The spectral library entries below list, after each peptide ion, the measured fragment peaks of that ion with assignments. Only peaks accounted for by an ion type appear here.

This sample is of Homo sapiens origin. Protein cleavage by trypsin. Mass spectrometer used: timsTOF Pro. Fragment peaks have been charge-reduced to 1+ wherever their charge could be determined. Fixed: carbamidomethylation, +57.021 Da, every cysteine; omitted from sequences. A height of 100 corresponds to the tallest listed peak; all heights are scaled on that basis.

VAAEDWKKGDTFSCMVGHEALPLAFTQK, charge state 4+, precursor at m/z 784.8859
376.217 (3) y3
486.217 (2) b5
523.288 (5) y4
594.323 (7) y5
707.411 (6) y6
804.462 (54) y7
917.546 (5) y8
988.585 (8) y9
1100.539 (5) b10
1117.627 (3) y10
1169.068 (3) y21^2
1237.664 (2) y11-17
1254.684 (4) y11
1311.708 (5) y12
1701.843 (5) y15
1788.884 (10) y16
1882.854 (4) b17
1991.917 (5) a18
2019.914 (10) b18
2036.999 (4) y18
2120.948 (7) a19
2148.953 (18) b19
2209.051 (9) y20
2219.991 (30) b20
2333.076 (25) b21
2614.252 (3) b24
2651.324 (8) y23
2749.312 (2) y24-17
2766.345 (15) y24
2895.391 (21) y25
2948.417 (5) y26-18
2966.430 (75) y26
3020.446 (2) y27-17
3037.464 (66) y27
3136.530 (100) precursor
Probability: 0.99